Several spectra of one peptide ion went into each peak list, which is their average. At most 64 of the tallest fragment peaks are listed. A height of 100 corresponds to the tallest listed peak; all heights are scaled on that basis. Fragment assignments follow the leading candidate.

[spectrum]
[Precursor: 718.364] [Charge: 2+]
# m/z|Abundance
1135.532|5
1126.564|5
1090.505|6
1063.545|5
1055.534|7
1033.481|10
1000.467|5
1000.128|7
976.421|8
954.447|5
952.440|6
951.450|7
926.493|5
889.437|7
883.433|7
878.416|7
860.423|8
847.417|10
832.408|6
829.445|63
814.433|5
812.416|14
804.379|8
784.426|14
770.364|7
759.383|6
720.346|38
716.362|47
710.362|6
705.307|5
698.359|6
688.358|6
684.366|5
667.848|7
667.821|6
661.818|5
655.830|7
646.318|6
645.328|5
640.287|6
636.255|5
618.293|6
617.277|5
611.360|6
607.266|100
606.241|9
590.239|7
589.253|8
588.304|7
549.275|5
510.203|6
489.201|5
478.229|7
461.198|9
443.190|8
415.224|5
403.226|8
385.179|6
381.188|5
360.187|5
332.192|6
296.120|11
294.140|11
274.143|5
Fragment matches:
294.140  y2
607.266  y5
720.346  y6
1033.481  y9
332.192  b3
403.226  b4
588.304  b6
716.362  b7
829.445  b8
926.493  b9
1055.534  b10
589.253  y5-H2O
590.239  y5-NH3
698.359  b7-H2O
812.416  b8-NH3
688.358  a7
385.179  internal AGQQ
461.198  internal PESF
Candidates:
1) AFLAGQQLPESFQ (0.99)
Theoretical neutral mass: 1434.7143 Da
Explained intensity: 55%
Backbone bonds with an ion: 8 of 12
Order not fixed by the main ion series: A1-L3, G5-Q6, F12-Q13

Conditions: Taxon: Zea mays. Spectra were acquired by CID fragmentation.